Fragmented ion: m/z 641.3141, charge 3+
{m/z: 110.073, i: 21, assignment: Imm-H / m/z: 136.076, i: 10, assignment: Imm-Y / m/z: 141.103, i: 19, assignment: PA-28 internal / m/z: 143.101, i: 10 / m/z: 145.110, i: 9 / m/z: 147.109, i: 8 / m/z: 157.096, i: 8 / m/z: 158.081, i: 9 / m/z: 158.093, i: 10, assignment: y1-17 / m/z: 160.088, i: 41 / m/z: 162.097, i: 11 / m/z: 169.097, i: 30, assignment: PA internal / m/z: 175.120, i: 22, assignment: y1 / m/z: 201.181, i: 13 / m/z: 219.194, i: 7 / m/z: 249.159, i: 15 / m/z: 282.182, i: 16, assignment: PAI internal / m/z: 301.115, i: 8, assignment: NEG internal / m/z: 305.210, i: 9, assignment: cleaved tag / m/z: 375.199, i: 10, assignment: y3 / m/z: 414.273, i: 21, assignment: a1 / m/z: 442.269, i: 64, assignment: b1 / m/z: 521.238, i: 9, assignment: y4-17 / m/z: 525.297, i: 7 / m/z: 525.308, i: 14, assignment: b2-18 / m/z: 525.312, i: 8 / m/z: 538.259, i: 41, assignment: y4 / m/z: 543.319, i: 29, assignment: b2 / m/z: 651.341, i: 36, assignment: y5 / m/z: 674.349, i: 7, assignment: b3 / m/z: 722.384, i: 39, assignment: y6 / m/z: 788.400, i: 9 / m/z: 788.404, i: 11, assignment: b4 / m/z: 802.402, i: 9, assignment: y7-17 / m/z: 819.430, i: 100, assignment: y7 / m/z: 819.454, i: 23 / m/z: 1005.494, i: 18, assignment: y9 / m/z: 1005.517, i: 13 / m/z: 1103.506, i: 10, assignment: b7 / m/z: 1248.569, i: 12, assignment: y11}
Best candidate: [iTRAQ8plex]-HTMNEGEPAIYAER
Conf.: 99%
Competing matches: n/a
Matched intensity: 75% | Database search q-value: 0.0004 | Source protein: Testin (Tes, Q921W7) | Species: Mus musculus | Measured neutral mass: 1920.920 Da | Order taken from the database: G6-E7, A12-E13

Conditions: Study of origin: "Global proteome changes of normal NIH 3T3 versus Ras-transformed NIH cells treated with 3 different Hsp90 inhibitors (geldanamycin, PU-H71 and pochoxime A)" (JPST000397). Taxon: Mus musculus. The sample: material: cultured fibroblast cells; time: 24 h treatment; medium: DMEM with 10% fetal bovine serum; mixed in run: normal NIH-3T3 and Ras-transformed NIH-3T3 cells treated with vehicle (DMSO), geldanamycin, PU-H71 or pochoxime A. Enzymatic digestion was performed using trypsin. Measurements were performed with TripleTOF 5600 as the instrument.